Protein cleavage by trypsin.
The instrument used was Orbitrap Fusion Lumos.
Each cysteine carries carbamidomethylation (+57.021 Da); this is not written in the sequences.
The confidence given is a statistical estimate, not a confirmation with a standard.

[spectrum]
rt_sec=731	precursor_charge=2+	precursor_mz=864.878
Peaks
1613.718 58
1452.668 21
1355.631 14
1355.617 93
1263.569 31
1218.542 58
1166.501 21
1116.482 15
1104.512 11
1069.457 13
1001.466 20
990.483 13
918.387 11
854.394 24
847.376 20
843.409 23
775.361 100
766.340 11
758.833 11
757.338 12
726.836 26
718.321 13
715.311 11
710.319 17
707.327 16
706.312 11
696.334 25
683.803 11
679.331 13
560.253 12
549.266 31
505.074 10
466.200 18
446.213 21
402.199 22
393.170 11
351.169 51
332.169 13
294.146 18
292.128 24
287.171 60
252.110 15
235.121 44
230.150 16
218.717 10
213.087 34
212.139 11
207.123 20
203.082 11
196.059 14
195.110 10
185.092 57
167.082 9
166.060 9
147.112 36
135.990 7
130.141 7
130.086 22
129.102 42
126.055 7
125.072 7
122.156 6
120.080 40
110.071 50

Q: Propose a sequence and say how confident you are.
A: DPPHNNFFFFDGM(+15.99)K, probability 99%

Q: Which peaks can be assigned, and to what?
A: 147.112 (y(1)), 294.146 (y(2)), 351.169 (y(3)), 466.200 (y(4)), 710.319 (y(11)²⁺), 758.833 (y(12)²⁺), 1613.718 (y(13)), 213.087 (b(2)), 1116.482 (b(9)), 1263.569 (b(10)), 718.321 (b(12)²⁺), 129.102 (y(1)-H2O), 130.086 (y(1)-NH3), 230.150 (y(2)-CH4SO), 287.171 (y(3)-CH4SO), 402.199 (y(4)-CH4SO), 549.266 (y(5)-CH4SO), 696.334 (y(6)-CH4SO), 843.409 (y(7)-CH4SO), 1104.512 (y(9)-CH4SO), 1355.617 (y(11)-CH4SO), 1452.668 (y(12)-CH4SO), 726.836 (y(12)-CH4SO²⁺), 292.128 (b(3)-H2O), 185.092 (a(2)), 332.169 (PPH internal), 446.213 (PPHN internal), 560.253 (PPHNN internal), 707.327 (PPHNNF internal), 757.338 (PHNNFF internal), 110.071 (Imm-H), 120.080 (Imm-F)

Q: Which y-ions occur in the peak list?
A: y1, y2, y3, y4, y11, y12 and y13.